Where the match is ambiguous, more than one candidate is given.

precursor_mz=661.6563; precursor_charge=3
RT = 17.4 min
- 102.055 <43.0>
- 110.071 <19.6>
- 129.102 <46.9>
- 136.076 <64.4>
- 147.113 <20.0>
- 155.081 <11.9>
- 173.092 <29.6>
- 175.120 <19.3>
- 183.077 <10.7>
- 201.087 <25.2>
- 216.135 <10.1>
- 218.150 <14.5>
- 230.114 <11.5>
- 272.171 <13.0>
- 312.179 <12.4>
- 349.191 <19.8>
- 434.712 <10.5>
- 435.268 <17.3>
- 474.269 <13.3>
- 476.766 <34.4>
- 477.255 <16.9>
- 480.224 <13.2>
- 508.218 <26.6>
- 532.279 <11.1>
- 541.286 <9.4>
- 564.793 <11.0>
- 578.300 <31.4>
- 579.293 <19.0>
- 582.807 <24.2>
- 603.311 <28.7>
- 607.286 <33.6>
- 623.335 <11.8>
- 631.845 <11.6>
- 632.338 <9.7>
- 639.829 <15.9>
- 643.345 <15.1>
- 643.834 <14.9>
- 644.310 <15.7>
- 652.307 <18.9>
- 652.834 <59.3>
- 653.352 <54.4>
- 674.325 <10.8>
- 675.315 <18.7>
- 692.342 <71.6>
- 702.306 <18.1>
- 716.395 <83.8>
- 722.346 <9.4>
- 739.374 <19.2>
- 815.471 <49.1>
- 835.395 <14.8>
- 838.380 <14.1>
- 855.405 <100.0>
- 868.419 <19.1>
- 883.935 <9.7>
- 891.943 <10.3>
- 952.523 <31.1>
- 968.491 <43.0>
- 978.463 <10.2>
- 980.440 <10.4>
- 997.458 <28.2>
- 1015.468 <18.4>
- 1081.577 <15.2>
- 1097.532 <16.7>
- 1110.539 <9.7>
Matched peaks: 147.113 [y1 +K], 218.150 [y2 +A], 349.191 [y3 +M], 477.255 [y4 +Q], 578.300 [y5 +T], 692.342 [y6 +N], 855.405 [y7 +Y], 968.491 [y8 +L], 1097.532 [y9 +E], 835.395 [y14^2], 891.943 [y15^2 +L], 201.087 [b2 +EA], 643.345 [b6], 1015.468 [b9 +NEE], 129.102 [y1-H2O], 674.325 [y6-H2O], 675.315 [y6-NH3], 838.380 [y7-NH3], 183.077 [b2-H2O], 739.374 [b7-H2O], 868.419 [b8-H2O], 434.712 [b8-H2O^2], 997.458 [b9-H2O], 1110.539 [b10-H2O], 102.055 [a1], 173.092 [a2], 216.135 [int(SK)], 230.114 [int(TQ)], 136.076 [immonium Y]
Rank 1: EALSKNNEELYNTQMAK
How sure: 99%
Mods: none | Chemical formula: C83H135N23O31S | Theoretical neutral mass: 1981.9415 Da | Error: +2.8 ppm | Explained intensity: 50% | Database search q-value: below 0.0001 | Protein: Cell division protein FtsZ (ftsz2, Q6LX52) | Protein positions: 6-22 | Stretches of unproven order: E1-A2, S4-N6, N7-E8

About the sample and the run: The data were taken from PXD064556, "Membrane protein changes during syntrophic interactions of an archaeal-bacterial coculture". Species in the dataset: Nitratidesulfovibrio vulgaris str. Hildenborough and Methanococcus maripaludis S2. Experimental condition: treatment: monoculture; material: whole cells; medium: CCMA medium, anaerobic, 37 °C; time: stationary phase. Protein digestion was performed with trypsin. Precursors were fragmented using HCD; instrument: Orbitrap Exploris 480.